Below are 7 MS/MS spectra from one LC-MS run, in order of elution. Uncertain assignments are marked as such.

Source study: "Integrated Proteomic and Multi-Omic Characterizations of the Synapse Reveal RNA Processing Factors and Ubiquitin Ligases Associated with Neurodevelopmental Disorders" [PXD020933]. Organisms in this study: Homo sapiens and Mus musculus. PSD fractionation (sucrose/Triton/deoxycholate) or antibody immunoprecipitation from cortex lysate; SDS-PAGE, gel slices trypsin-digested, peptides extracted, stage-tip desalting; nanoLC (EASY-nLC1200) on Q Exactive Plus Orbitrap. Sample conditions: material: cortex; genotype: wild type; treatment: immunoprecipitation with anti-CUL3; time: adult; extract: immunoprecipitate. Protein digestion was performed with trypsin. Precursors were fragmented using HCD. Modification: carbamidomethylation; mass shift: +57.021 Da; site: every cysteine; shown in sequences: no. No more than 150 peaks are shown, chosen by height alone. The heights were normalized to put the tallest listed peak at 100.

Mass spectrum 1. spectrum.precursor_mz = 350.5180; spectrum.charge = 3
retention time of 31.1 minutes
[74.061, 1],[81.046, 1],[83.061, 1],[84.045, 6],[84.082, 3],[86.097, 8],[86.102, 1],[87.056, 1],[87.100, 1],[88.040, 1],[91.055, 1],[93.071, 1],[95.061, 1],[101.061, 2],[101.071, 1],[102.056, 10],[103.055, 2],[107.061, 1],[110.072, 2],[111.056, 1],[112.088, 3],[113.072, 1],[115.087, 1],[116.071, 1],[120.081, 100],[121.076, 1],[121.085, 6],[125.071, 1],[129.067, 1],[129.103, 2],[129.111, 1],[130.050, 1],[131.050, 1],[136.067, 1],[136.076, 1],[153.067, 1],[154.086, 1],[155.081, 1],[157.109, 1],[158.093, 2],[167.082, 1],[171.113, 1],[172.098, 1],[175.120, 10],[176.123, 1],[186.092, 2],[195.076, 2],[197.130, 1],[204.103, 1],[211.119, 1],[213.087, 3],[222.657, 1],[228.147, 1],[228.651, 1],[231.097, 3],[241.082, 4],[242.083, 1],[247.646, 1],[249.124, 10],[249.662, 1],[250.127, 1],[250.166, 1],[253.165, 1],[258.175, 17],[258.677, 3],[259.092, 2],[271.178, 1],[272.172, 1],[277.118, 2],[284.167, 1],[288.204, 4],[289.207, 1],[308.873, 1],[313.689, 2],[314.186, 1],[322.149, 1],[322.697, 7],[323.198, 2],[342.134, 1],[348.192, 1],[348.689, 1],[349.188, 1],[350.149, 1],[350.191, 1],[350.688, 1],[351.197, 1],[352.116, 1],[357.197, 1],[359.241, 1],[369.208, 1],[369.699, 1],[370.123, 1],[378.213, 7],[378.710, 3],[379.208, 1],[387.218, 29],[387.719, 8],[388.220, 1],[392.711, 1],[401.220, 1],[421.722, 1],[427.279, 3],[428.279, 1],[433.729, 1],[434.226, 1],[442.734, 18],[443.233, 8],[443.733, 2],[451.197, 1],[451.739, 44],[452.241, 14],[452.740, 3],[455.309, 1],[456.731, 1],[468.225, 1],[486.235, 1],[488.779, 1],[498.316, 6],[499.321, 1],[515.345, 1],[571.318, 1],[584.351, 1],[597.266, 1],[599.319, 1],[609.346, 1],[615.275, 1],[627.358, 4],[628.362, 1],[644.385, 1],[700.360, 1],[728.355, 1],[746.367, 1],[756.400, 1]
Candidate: FEEEARLR
Match confidence: 99%
Peak labels:
84.045 Imm-E-H2O
86.097 Imm-L/I
87.100 Imm-L/I isotope
102.056 Imm-E
112.088 Imm-R-NH3
120.081 Imm-F
121.085 Imm-F isotope
157.109 y1-H2O
158.093 y1-NH3
175.120 y1
176.123 y1 isotope
222.657 y3++
228.147 int. AR
231.097 int. EE-CO
241.082 int. EE-H2O
242.083 int. EE-H2O isotope
249.124 a2
249.662 y4-NH3++
250.127 a2 isotope
250.166 y4-NH3++ isotope
258.175 y4++
258.677 y4++ isotope
259.092 int. EE
271.178 y2-NH3
277.118 b2
288.204 y2
289.207 y2 isotope
313.689 y5-H2O++
314.186 y5-NH3++
322.697 y5++
323.198 y5++ isotope
378.213 y6-H2O++
378.710 y6-H2O++ isotope
379.208 y6-H2O++ 2nd isotope
387.218 y6++
387.719 y6++ isotope
388.220 y6++ 2nd isotope
427.279 y3-NH3
428.279 y3-NH3 isotope
442.734 y7-H2O++
443.233 y7-H2O++ isotope
443.733 y7-H2O++ 2nd isotope
451.739 y7++
452.241 y7++ isotope
452.740 y7++ 2nd isotope
486.235 int. EEAR
498.316 y4-NH3
499.321 y4-NH3 isotope
515.345 y4
627.358 y5-NH3
628.362 y5-NH3 isotope
644.385 y5
756.400 y6-NH3

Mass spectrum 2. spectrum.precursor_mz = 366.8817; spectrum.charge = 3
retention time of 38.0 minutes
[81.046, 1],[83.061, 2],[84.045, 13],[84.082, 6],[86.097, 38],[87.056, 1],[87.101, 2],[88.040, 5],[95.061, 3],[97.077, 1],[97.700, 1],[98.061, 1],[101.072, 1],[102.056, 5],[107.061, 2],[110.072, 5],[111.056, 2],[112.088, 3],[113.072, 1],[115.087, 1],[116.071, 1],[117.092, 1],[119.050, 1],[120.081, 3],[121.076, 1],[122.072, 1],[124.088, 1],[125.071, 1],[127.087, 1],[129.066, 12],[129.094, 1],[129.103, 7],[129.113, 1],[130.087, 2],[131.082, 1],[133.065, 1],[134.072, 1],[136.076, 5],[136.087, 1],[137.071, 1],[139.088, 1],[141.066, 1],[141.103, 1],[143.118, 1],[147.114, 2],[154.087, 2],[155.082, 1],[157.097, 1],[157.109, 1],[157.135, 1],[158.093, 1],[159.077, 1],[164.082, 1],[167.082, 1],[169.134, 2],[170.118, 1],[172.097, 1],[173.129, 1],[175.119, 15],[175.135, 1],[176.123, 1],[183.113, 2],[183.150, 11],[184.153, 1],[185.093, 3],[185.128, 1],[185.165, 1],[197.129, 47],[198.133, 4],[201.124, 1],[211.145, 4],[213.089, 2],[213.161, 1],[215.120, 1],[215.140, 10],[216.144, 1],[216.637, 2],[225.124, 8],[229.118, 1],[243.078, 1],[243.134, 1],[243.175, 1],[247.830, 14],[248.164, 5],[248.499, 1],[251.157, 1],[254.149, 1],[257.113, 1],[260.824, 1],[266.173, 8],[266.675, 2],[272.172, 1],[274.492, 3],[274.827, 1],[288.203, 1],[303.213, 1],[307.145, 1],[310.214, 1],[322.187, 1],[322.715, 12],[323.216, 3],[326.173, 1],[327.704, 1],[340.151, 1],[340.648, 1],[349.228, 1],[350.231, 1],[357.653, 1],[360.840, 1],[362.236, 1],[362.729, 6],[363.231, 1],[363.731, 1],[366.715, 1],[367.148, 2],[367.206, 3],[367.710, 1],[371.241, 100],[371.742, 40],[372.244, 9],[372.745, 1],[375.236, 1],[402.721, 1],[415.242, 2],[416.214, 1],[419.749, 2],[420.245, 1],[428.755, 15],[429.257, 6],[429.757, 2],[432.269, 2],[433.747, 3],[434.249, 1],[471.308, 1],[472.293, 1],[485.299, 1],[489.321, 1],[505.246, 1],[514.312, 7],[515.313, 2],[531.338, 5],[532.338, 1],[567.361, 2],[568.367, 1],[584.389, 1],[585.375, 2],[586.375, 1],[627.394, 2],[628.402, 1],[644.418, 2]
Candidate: EIDPIVTRR
Match confidence: 60%
Also possible: ELDPIVTRR (confidence 35%)
I/L variants: identical fragment masses.
Peak labels (best match):
84.045 Imm-E-H2O
86.097 Imm-L/I
87.101 Imm-L/I isotope
88.040 Imm-D
102.056 a1
112.088 Imm-R-NH3
129.113 Imm-R
157.109 y1-H2O
158.093 y1-NH3
173.129 int. VT-CO
175.119 y1
176.123 y1 isotope
183.113 int. VT-H2O
183.150 int. PI-CO
184.153 int. PI-CO isotope
185.093 int. DP-CO
185.165 int. IV-CO
201.124 int. VT
211.145 int. PI
213.089 int. DP
213.161 int. IV
215.140 a2
216.144 a2 isotope
216.637 y3++
225.124 b2-H2O
229.118 int. ID
243.134 b2
247.830 y6+++
248.164 y6+++ isotope
248.499 y6+++ 2nd isotope
266.173 y4++
266.675 y4++ isotope
310.214 int. PIV
322.715 y5++
323.216 y5++ isotope
326.173 int. IDP
340.151 b3-H2O
362.236 y6-H2O++
362.729 y6-NH3++
363.231 y6-NH3++ isotope
363.731 y6-NH3++ 2nd isotope
371.241 y6++
371.742 y6++ isotope
372.244 y6++ 2nd isotope
372.745 y6++ 3rd isotope
415.242 y3-NH3
419.749 y7-H2O++
420.245 y7-NH3++
428.755 y7++
429.257 y7++ isotope
429.757 y7++ 2nd isotope
432.269 y3
485.299 y8++
514.312 y4-NH3
515.313 y4-NH3 isotope
531.338 y4
532.338 y4 isotope
567.361 int. PIVTR
568.367 int. PIVTR isotope
627.394 y5-NH3
628.402 y5-NH3 isotope
644.418 y5

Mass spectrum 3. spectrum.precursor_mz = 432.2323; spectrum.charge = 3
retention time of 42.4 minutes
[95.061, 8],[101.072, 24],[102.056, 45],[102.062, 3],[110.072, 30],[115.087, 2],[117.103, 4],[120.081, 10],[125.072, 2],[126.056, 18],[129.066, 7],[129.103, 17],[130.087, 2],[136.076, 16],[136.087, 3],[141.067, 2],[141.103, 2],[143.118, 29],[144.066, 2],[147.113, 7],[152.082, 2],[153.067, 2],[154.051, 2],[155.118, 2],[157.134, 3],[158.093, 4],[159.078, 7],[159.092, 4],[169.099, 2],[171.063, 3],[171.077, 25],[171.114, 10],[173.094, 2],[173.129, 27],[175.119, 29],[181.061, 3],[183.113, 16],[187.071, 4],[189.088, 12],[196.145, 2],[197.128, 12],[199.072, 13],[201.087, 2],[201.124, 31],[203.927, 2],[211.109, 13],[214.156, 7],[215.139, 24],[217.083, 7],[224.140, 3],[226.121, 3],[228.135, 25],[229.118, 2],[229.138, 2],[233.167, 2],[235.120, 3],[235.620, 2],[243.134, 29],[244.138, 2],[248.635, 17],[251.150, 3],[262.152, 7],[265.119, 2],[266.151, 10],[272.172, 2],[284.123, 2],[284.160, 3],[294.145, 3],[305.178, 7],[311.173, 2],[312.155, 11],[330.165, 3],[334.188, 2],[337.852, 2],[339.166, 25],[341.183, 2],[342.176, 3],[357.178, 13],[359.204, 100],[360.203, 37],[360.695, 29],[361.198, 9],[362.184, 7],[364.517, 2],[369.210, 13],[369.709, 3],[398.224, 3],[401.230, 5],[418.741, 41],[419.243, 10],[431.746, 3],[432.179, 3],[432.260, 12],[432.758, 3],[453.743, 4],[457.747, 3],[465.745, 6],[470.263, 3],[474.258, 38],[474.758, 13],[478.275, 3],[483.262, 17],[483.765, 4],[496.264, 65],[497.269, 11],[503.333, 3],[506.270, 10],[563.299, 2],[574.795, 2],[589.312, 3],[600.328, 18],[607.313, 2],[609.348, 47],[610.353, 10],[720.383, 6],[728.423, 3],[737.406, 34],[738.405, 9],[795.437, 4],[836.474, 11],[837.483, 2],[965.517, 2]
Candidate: ESLEVQIHPSR
Match confidence: 99%
Peak labels:
101.072 Imm-Q
102.056 a1
110.072 Imm-H
158.093 y1-NH3
173.129 int. SL-CO
175.119 y1
183.113 int. SL-H2O
189.088 a2
199.072 b2-H2O
201.124 int. SL
211.109 int. EV-H2O
215.139 int. LE-CO
217.083 b2
228.135 int. VQ
229.118 int. EV
229.138 int. VQ isotope
235.120 int. HP
243.134 int. LE
244.138 int. LE isotope
248.635 y4++
251.150 int. IH
262.152 y2
305.178 y5++
312.155 b3-H2O
330.165 b3
339.166 int. EVQ-H2O
342.176 y3-NH3
357.178 int. EVQ
359.204 y3
360.203 y9+++
360.695 y6-NH3++
361.198 y6-NH3++ isotope
369.210 y6++
369.709 y6++ isotope
418.741 y7++
419.243 y7++ isotope
470.263 int. LEVQ
474.258 y8-H2O++
474.758 y8-H2O++ isotope
478.275 int. VQIH
483.262 y8++
483.765 y8++ isotope
496.264 y4
497.269 y4 isotope
609.348 y5
610.353 y5 isotope
720.383 y6-NH3
737.406 y6
738.405 y6 isotope
836.474 y7
837.483 y7 isotope
965.517 y8

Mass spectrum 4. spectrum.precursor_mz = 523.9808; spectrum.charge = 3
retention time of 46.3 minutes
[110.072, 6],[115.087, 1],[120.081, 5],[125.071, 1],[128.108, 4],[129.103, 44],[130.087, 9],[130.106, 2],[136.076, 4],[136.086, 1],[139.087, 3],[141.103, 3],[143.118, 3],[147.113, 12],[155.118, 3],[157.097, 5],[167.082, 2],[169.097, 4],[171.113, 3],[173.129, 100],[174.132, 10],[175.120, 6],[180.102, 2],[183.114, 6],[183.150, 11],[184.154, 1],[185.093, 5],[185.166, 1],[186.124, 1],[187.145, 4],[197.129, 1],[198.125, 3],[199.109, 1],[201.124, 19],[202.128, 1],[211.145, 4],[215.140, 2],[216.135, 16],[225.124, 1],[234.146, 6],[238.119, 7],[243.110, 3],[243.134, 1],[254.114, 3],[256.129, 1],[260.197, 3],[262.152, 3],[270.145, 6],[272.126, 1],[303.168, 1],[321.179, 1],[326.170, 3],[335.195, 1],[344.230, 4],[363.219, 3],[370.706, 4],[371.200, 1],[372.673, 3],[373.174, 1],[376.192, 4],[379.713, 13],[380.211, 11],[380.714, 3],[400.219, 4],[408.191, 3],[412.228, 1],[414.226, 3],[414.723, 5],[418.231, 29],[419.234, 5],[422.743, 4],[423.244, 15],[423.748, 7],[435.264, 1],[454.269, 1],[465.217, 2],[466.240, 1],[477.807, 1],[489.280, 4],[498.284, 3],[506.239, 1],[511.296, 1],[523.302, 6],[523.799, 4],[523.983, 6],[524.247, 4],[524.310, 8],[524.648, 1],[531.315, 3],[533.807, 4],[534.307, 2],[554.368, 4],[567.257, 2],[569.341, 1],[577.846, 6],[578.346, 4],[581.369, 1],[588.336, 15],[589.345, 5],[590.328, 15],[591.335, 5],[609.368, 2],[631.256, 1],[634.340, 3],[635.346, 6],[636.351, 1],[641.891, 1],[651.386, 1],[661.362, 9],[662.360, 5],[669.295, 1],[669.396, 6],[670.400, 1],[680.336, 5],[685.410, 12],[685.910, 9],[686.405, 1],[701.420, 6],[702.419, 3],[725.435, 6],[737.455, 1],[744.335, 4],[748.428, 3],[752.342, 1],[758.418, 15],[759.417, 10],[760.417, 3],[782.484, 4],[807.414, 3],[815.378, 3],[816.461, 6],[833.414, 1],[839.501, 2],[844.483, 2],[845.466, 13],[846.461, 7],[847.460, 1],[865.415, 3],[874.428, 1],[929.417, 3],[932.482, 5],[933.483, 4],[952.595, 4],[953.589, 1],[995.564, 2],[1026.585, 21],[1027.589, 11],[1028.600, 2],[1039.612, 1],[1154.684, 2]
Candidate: SISKKPLDIGLPSSK
Match confidence: 99%
Peak labels:
129.103 y1-H2O
130.087 y1-NH3
130.106 y1-H2O isotope
143.118 int. IG-CO
147.113 y1
157.097 int. PS-CO
167.082 int. PS-H2O
171.113 int. IG
173.129 a2
174.132 a2 isotope
183.114 b2-H2O
183.150 int. PL-CO
184.154 int. PL-CO isotope
185.093 int. PS
201.124 b2
202.128 b2 isotope
211.145 int. PL
216.135 y2-H2O
234.146 y2
254.114 int. PSS-H2O
270.145 b3-H2O
272.126 int. PSS
303.168 y3-H2O
321.179 y3
326.170 int. PLD
344.230 int. SKK
400.219 y4-H2O
418.231 y4
419.234 y4 isotope
435.264 b8++
454.269 int. KPLD
523.983 parent+++
531.315 y5
577.846 y11++
578.346 y11++ isotope
588.336 y6
641.891 y12++
685.410 y13++
685.910 y13++ isotope
686.405 y13++ 2nd isotope
701.420 y7
702.419 y7 isotope
737.455 b7-NH3
1026.585 y10
1027.589 y10 isotope
1028.600 y10 2nd isotope
1039.612 b10
1154.684 y11
Apparently also in the isolation window: LSSPATLNSR, 2+, precursor 523.29. Ions: y1 175.120, y2 262.152, y3 376.192, y4 489.280, y5 590.328, y6 661.362, y7 758.418, y9 932.482

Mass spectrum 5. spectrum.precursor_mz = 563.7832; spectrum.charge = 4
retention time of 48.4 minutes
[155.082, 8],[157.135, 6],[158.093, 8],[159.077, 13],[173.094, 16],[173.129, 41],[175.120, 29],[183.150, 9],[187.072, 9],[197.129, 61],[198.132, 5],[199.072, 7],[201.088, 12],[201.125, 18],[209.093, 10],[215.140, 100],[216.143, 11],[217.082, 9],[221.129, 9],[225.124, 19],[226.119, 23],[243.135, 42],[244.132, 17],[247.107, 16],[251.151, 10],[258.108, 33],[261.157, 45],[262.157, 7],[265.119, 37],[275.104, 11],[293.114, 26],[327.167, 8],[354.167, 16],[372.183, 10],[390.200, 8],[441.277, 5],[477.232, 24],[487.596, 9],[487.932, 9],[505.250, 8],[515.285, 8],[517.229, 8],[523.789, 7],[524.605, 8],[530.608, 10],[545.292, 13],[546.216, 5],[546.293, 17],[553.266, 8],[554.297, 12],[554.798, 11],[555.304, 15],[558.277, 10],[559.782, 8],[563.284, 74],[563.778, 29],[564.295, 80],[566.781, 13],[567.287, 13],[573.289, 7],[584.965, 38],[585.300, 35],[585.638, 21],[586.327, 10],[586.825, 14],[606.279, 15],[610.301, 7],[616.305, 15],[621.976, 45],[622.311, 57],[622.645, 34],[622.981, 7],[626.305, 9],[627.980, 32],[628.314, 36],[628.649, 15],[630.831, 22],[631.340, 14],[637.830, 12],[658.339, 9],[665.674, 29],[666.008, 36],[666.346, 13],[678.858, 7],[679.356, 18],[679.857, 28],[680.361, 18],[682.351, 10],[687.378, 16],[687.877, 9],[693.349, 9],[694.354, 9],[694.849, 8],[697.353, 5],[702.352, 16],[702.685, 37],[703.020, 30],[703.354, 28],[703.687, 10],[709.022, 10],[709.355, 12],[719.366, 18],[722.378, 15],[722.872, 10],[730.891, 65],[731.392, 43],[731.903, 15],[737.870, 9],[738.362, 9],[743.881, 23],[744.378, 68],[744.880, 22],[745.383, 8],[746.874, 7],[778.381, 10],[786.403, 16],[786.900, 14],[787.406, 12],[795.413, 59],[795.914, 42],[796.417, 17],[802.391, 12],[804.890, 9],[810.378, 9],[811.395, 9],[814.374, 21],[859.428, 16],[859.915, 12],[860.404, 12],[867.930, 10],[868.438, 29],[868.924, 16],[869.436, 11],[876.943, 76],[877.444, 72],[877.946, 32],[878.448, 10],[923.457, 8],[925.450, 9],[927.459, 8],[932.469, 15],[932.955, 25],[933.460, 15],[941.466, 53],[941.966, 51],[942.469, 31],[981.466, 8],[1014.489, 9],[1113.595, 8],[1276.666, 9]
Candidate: GAELEYESLKRQELESENK
Match confidence: 99%
Peak labels:
244.132 y2-NH3
258.108 b3
261.157 y2
262.157 y2 isotope
390.200 y3
477.232 y4
487.596 y12+++
487.932 y12+++ isotope
530.608 y13+++
558.277 y9-NH3++
566.781 y9++
567.287 y9++ isotope
584.965 y14+++
585.300 y14+++ isotope
585.638 y14+++ 2nd isotope
606.279 y5
627.980 y15+++
628.314 y15+++ isotope
628.649 y15+++ 2nd isotope
630.831 y10++
665.674 y16+++
666.008 y16+++ isotope
666.346 y16+++ 2nd isotope
678.858 y11-NH3++
687.378 y11++
687.877 y11++ isotope
719.366 y6
722.378 y12-NH3++
730.891 y12++
731.392 y12++ isotope
786.403 y13-H2O++
786.900 y13-H2O++ isotope
787.406 y13-H2O++ 2nd isotope
795.413 y13++
795.914 y13++ isotope
796.417 y13++ 2nd isotope
867.930 y14-H2O++
868.438 y14-NH3++
876.943 y14++
877.444 y14++ isotope
877.946 y14++ 2nd isotope
878.448 y14++ 3rd isotope
923.457 b16-NH3++
932.469 y15-H2O++
932.955 y15-NH3++
933.460 y15-NH3++ isotope
941.466 y15++
941.966 y15++ isotope
942.469 y15++ 2nd isotope
1276.666 b11

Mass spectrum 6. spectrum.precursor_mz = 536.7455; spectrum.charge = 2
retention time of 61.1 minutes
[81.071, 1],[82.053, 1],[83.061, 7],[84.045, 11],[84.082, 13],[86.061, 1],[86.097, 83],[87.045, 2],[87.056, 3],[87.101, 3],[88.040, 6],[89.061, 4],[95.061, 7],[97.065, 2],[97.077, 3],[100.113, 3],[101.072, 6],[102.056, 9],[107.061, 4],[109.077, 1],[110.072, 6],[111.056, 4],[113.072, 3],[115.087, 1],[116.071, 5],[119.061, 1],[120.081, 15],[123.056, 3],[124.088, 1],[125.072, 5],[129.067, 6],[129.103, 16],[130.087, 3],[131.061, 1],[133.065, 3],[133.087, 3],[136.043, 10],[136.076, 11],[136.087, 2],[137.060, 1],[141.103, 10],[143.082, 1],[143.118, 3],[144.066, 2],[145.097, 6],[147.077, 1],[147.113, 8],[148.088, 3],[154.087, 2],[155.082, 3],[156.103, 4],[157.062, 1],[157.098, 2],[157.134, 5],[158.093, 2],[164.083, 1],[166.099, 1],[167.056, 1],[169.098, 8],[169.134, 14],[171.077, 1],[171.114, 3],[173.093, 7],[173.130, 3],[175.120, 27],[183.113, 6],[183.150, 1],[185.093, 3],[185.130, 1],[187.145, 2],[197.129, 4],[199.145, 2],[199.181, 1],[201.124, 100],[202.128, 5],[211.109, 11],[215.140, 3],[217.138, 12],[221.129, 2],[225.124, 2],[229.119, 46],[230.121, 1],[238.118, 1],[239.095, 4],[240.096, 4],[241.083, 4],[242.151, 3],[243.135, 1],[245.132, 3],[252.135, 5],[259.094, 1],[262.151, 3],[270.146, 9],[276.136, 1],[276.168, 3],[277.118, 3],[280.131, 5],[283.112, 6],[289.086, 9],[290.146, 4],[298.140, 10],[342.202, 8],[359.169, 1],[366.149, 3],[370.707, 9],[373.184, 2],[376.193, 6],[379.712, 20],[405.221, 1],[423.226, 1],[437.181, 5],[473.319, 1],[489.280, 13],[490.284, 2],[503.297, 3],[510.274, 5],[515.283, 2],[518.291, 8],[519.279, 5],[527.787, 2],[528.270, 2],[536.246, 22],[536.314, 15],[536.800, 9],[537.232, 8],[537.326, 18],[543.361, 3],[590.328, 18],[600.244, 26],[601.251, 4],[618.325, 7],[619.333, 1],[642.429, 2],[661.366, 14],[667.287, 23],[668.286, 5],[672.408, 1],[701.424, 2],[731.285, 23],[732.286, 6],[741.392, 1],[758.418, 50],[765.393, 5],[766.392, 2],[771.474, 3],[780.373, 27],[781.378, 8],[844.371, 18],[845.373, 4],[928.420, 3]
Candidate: DILMYM(ox)DR
Match confidence: 99%
Peak labels:
86.097 Imm-L/I
87.101 Imm-L/I isotope
88.040 a1
136.076 Imm-Y
158.093 y1-NH3
175.120 y1
201.124 a2
202.128 a2 isotope
211.109 b2-H2O
229.119 b2
230.121 b2 isotope
290.146 y2
342.202 b3
366.149 y5++
373.184 y3-CH4SO
437.181 y3
536.246 y4-CH4SO
600.244 y4
601.251 y4 isotope
667.287 y5-CH4SO
668.286 y5-CH4SO isotope
731.285 y5
732.286 y5 isotope
780.373 y6-CH4SO
781.378 y6-CH4SO isotope
844.371 y6
845.373 y6 isotope

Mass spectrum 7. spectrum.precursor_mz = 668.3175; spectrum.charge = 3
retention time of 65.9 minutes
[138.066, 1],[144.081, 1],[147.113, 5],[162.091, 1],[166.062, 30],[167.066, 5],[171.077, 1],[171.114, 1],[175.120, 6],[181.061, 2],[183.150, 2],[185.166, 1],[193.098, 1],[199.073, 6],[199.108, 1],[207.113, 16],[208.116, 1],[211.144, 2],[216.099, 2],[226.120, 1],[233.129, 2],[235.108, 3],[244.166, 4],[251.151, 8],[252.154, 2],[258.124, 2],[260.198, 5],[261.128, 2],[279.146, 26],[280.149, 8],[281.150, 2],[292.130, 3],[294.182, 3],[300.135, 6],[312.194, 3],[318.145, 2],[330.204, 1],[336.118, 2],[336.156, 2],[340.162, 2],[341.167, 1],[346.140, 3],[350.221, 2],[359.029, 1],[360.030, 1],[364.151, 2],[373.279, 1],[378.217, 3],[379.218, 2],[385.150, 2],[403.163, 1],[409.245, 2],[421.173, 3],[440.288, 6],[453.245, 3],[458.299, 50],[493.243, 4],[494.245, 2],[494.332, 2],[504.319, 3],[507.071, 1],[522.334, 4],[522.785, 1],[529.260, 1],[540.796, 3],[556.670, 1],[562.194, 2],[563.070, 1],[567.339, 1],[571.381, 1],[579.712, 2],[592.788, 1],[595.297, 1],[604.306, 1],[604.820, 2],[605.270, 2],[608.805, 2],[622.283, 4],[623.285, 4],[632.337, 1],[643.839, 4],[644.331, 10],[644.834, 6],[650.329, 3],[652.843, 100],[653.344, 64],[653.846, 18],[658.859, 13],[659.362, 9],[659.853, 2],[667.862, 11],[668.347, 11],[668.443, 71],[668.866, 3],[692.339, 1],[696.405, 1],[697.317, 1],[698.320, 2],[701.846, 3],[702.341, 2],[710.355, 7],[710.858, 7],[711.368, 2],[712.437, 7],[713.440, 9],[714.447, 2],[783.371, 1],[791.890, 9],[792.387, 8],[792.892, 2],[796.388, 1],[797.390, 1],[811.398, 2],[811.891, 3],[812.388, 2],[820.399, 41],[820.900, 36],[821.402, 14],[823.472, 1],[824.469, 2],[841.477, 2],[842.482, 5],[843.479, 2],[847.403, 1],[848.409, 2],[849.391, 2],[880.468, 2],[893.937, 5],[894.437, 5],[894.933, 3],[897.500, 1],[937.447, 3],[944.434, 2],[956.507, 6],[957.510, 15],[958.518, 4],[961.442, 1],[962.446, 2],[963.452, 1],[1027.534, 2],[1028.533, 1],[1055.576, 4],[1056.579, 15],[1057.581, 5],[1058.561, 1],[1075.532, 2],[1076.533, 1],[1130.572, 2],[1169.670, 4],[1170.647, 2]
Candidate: (ac)-SSFGYDPYFSTSYKRR
Match confidence: 90%
Peak labels:
175.120 y1
199.073 b2-H2O
292.130 int. SFG
336.118 int. GYD
336.156 a3
346.140 b3-H2O
364.151 b3
403.163 b4-H2O
421.173 b4
522.785 y8++
643.839 y10-H2O++
644.331 y10-NH3++
644.834 y10-NH3++ isotope
652.843 y10++
653.344 y10++ isotope
653.846 y10++ 2nd isotope
701.846 y11-NH3++
710.355 y11++
710.858 y11++ isotope
783.371 y12-NH3++
791.890 y12++
792.387 y12++ isotope
792.892 y12++ 2nd isotope
811.398 y13-H2O++
811.891 y13-NH3++
812.388 y13-NH3++ isotope
820.399 y13++
820.900 y13++ isotope
821.402 y13++ 2nd isotope
880.468 y7-NH3
893.937 y14++
894.437 y14++ isotope
894.933 y14++ 2nd isotope
897.500 y7
937.447 y15++
1027.534 y8-NH3
1028.533 y8-NH3 isotope